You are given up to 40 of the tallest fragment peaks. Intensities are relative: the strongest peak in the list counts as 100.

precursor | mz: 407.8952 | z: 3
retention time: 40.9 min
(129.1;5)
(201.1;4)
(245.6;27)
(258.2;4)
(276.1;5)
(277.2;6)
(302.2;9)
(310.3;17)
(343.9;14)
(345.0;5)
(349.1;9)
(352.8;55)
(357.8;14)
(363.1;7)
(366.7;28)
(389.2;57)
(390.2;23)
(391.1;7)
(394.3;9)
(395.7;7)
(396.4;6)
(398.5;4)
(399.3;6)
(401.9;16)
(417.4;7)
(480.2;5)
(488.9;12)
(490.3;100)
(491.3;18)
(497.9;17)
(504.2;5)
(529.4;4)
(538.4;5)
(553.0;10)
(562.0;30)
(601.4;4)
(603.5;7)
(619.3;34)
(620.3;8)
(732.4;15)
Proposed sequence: VKFEDITLEK (prob. 99%)
Mods: none
Molecular formula: C56H92N12O18
Calculated mass: 1220.6653 Da
Matched intensity: 73%
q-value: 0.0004
Fragment annotation:
(129.1;5) <y1-18>
(201.1;4) <?>
(245.6;27) <y4^2>
(258.2;4) <y2-18>
(276.1;5) <y2>
(277.2;6) <?>
(302.2;9) <y5^2>
(310.3;17) <b5^2>
(343.9;14) <?>
(345.0;5) <?>
(349.1;9) <?>
(352.8;55) <?>
(357.8;14) <b6-18^2>
(363.1;7) <?>
(366.7;28) <b6^2>
(389.2;57) <y3>
(390.2;23) <?>
(391.1;7) <?>
(394.3;9) <?>
(395.7;7) <?>
(396.4;6) <?>
(398.5;4) <?>
(399.3;6) <?>
(401.9;16) <prec-18^3>
(417.4;7) <b7^2>
(480.2;5) <?>
(488.9;12) <y8-18^2>
(490.3;100) <y4>
(491.3;18) <y4+i>
(497.9;17) <y8^2>
(504.2;5) <b4>
(529.4;4) <?>
(538.4;5) <b9^2>
(553.0;10) <y9-18^2>
(562.0;30) <y9^2>
(601.4;4) <b5-18>
(603.5;7) <y5>
(619.3;34) <b5>
(620.3;8) <b5+i>
(732.4;15) <b6>

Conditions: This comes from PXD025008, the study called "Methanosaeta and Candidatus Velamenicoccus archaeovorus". Conditions of this sample: run type: fraction series; organism: Methanosaeta and Candidatus Velamenicoccus archaeovorus (enrichment culture); material: cells; medium: methanogenic medium with limonene as carbon source; fraction: gel slice 01. The peptides result from digestion with trypsin. Spectra from LTQ Orbitrap Velos, fragmentation method CID. Fragment m/z values are accurate only to about 0.5.